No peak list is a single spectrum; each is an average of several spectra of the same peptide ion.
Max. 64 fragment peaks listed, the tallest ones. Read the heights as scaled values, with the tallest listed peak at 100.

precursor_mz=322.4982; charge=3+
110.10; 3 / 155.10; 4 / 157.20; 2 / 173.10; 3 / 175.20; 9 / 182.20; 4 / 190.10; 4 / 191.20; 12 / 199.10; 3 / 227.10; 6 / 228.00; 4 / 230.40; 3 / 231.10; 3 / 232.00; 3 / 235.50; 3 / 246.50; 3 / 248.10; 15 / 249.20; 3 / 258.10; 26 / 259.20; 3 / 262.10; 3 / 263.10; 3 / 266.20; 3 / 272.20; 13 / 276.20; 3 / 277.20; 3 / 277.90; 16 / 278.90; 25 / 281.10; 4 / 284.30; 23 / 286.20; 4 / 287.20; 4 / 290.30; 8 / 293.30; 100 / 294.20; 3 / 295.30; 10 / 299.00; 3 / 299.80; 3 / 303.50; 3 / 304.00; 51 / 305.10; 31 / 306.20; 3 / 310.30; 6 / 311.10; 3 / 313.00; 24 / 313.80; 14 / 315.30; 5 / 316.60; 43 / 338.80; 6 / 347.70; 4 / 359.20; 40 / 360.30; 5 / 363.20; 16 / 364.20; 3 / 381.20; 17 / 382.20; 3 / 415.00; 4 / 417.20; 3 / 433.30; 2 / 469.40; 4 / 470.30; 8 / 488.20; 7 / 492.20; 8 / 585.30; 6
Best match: HKDPESPR (prob. 0.99)
Formula: C40H64N14O14
Bond coverage: 6 of 7
Source protein: Probable sphingolipid long chain base-responsive protein pil1 (pil1, O74960)
Protein positions: 158-165
Species: Schizosaccharomyces pombe
Fragment assignments:
110.10; 3 [?] / 155.10; 4 [?] / 157.20; 2 [?] / 173.10; 3 [?] / 175.20; 9 [y1] / 182.20; 4 [?] / 190.10; 4 [?] / 191.20; 12 [b3^2+] / 199.10; 3 [?] / 227.10; 6 [?] / 228.00; 4 [?] / 230.40; 3 [?] / 231.10; 3 [?] / 232.00; 3 [?] / 235.50; 3 [?] / 246.50; 3 [?] / 248.10; 15 [b2-H2O] / 249.20; 3 [?] / 258.10; 26 [?] / 259.20; 3 [?] / 262.10; 3 [?] / 263.10; 3 [?] / 266.20; 3 [b2] / 272.20; 13 [y2] / 276.20; 3 [?] / 277.20; 3 [?] / 277.90; 16 [?] / 278.90; 25 [?] / 281.10; 4 [?] / 284.30; 23 [y5-H2O^2+] / 286.20; 4 [?] / 287.20; 4 [?] / 290.30; 8 [?] / 293.30; 100 [y5^2+] / 294.20; 3 [?] / 295.30; 10 [b5-H2O^2+] / 299.00; 3 [?] / 299.80; 3 [?] / 303.50; 3 [?] / 304.00; 51 [b5^2+] / 305.10; 31 [?] / 306.20; 3 [?] / 310.30; 6 [?] / 311.10; 3 [?] / 313.00; 24 [?] / 313.80; 14 [?] / 315.30; 5 [?] / 316.60; 43 [prec-H2O^3+] / 338.80; 6 [?] / 347.70; 4 [?] / 359.20; 40 [y3] / 360.30; 5 [y3 iso1] / 363.20; 16 [b3-H2O] / 364.20; 3 [?] / 381.20; 17 [b3] / 382.20; 3 [b3 iso1] / 415.00; 4 [?] / 417.20; 3 [?] / 433.30; 2 [?] / 469.40; 4 [?] / 470.30; 8 [?] / 488.20; 7 [y4] / 492.20; 8 [?] / 585.30; 6 [y5]

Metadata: Origin (species): Schizosaccharomyces pombe. Ions fragmented via CID. Fragment m/z values are accurate only to about 0.5.